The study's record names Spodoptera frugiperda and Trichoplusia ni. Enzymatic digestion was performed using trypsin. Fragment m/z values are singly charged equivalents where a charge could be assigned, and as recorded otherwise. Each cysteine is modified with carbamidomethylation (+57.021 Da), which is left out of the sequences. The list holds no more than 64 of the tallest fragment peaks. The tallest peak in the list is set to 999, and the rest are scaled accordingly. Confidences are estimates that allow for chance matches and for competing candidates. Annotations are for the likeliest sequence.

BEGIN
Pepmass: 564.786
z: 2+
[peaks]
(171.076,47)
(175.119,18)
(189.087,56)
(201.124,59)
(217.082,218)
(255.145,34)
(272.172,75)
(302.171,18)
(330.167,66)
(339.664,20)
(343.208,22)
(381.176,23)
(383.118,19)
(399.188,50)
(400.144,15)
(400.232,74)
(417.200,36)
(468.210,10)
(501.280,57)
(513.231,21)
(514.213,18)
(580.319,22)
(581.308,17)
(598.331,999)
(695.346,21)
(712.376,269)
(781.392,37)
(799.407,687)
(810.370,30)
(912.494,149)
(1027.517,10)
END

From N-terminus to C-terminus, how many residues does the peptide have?
11 residues in total.

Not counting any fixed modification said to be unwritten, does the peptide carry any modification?
No, nothing to report.

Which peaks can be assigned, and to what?
175.119 -> y1 +R, 272.172 -> y2 +P, 343.208 -> y3 +A, 400.232 -> y4 +G, 501.280 -> y5 +T, 598.331 -> y6 +P, 712.376 -> y7 +N, 799.407 -> y8 +S, 912.494 -> y9 +I, 1027.517 -> y10 +D, 217.082 -> b2 +TD, 330.167 -> b3 +I, 417.200 -> b4 +S, 255.145 -> y2-NH3, 580.319 -> y6-H2O, 581.308 -> y6-NH3, 695.346 -> y7-NH3, 781.392 -> y8-H2O, 399.188 -> b4-H2O, 513.231 -> b5-H2O, 514.213 -> b5-NH3, 189.087 -> a2, 302.171 -> a3, 201.124 -> int(IS)

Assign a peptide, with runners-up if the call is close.
  TDISNPTGAPR (0.99)

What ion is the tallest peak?
You are looking at y6 at m/z 598.331, which corresponds to the last 6 residues (PTGAPR), charge 1+.

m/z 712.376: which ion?
The ion y7 gives the peak at m/z 712.376; it corresponds to the last 7 residues (NPTGAPR), charge 1+.